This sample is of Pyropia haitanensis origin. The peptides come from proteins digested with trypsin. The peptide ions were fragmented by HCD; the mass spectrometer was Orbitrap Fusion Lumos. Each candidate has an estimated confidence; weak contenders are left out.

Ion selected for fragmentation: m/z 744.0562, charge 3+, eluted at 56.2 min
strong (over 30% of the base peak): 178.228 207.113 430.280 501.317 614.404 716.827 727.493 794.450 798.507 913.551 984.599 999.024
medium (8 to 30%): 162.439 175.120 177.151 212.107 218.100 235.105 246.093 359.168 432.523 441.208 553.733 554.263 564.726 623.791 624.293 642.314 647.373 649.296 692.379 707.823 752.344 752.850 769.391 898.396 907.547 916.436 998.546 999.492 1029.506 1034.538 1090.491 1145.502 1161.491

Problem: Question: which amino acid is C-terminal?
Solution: Arginine, i.e. R.

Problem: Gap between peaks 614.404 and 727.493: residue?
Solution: The gap is 113.089, which matches leucine or isoleucine (L/I), residue mass 113.084.

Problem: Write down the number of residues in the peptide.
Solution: 21 residues in total.

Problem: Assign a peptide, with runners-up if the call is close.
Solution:
  YAEERPGLNDTADALLAAIAR, high, 99%

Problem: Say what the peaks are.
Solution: y1+ at 175.120 | a2+ at 207.113 | b2+ at 235.105 | y4+ at 430.280 | y5+ at 501.317 | y6+ at 614.404 | b11++ at 623.791 | b11++ iso1 at 624.293 | b5+ at 649.296 | b13-H2O++ at 707.823 | b13++ at 716.827 | y7+ at 727.493 | b14++ at 752.344 | b14++ iso1 at 752.850 | y8+ at 798.507 | y9+ at 913.551 | b8+ at 916.436 | y10+ at 984.599 | y19++ at 998.546 | b10+ at 1145.502

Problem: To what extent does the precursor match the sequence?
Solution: Calculated m/z: 744.0536; error: +3.5 ppm.

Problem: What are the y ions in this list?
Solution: y1, y4, y5, y6, y7, y8, y9, y10 and y19.

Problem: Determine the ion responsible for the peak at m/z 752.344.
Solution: It is b14++ at m/z 752.344: the first 14 residues (YAEERPGLNDTADA), charge 2+.